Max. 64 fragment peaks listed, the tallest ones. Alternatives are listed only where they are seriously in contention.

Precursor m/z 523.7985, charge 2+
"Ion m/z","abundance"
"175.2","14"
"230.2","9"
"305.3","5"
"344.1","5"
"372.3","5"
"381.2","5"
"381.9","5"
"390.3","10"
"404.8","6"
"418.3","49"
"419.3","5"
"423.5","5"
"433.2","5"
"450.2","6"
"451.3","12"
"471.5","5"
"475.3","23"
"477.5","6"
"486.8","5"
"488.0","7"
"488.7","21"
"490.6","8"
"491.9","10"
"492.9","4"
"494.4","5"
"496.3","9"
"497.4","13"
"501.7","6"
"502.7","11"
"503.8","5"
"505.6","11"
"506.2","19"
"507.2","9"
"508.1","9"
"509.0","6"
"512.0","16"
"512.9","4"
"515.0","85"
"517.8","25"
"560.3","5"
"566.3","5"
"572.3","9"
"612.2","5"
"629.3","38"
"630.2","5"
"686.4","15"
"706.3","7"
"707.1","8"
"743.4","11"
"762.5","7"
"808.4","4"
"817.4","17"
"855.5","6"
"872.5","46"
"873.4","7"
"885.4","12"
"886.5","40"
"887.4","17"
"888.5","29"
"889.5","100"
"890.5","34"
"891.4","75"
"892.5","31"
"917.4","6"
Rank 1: (+304.21)-LGPNGER
Reliability: 98%
Modifications: a TMTpro tag on the N-terminus
Molecular formula: C38[13C]7H76N12[15N]2O14
Precursor mass error: -1.6 ppm
Explained intensity: 33%
Cleavages seen: 5 of 6
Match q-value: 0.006
Protein match: Lysine-specific demethylase 3B (KDM3B, Q7LBC6)
Species: Homo sapiens
Stretches of unproven order: P3-N4
Labelled peaks: y1+ (175.2) | y3-NH3+ (344.1) | a1+ (390.3) | b1+ (418.3) | b1+ M+1 (419.3) | b2+ or y4+ (475.3) | precursor-H2O++ (515.0) | y5+ (572.3) | y6-NH3+ (612.2) | y6+ (629.3) | y6+ M+1 (630.2) | b4+ (686.4) | b5+ (743.4) | b6-NH3+ (855.5) | b6+ (872.5) | b6+ M+1 (873.4)

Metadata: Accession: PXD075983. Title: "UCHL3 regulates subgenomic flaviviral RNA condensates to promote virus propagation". Source organism: Homo sapiens. The sample: strain: HEK293; material: streptavidin pulldown of cell lysate; extract: biotinylated proteins (BASU proximity labelling, streptavidin enrichment); mixed conditions: ZIKV sfRNA-BoxB or control RNA motif, Zika virus or mock infection. Digested with trypsin. Instrument and fragmentation method: Q Exactive HF, CID. Fragment masses are of low resolution, good to about 0.5 m/z.